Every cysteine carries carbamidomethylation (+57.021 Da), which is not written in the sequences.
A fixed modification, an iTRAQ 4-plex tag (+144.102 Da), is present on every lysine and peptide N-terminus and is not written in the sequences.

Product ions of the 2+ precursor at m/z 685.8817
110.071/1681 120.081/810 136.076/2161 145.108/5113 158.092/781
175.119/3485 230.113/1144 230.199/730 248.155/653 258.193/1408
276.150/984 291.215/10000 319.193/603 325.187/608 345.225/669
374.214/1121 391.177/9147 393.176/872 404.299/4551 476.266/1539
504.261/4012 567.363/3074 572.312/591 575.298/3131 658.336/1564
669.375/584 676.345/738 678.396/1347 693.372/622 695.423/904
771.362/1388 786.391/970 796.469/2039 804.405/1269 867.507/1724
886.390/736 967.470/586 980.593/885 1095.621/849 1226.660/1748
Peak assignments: y1 +K at 291.22, y2 +I at 404.30, y3 +Y at 567.36, y4 +Q at 695.42, y5 +T at 796.47, y6 +A at 867.51, y7 +L at 980.59, y8 +D at 1095.62, b1 +M at 276.15, b2 +D at 391.18, b3 +L at 504.26, b4 +A at 575.30, b5 +T at 676.35, b6 +Q at 804.41, b7 +Y at 967.47, y4-17 at 678.40, b5-18 at 658.34, b6-18 at 786.39, a1 at 248.16, a3 at 476.27, int(TQ) at 230.11, int(TQY) at 393.18, Imm-Y at 136.08, cleaved tag at 145.11
Top hit: MDLATQYIK
Estimated confidence: 99%
Modifications: only the fixed ones; Calculated monoisotopic mass: 1369.7519 Da; Share of listed intensity explained: 77%; Cleavages seen: 8 of 8; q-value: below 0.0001; Protein match: Dynein axonemal heavy chain 17 (Dnah17, Q69Z23); Location: 2822-2830; Taxon: Mus musculus; Neutral mass: 1369.749 Da

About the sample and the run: Sample source (organism): Mus musculus. Sample details: material: sperm; itraq mix: Cmtm4 knockout and wild type. Enzymatic digestion was performed using trypsin. Instrument: Q Exactive.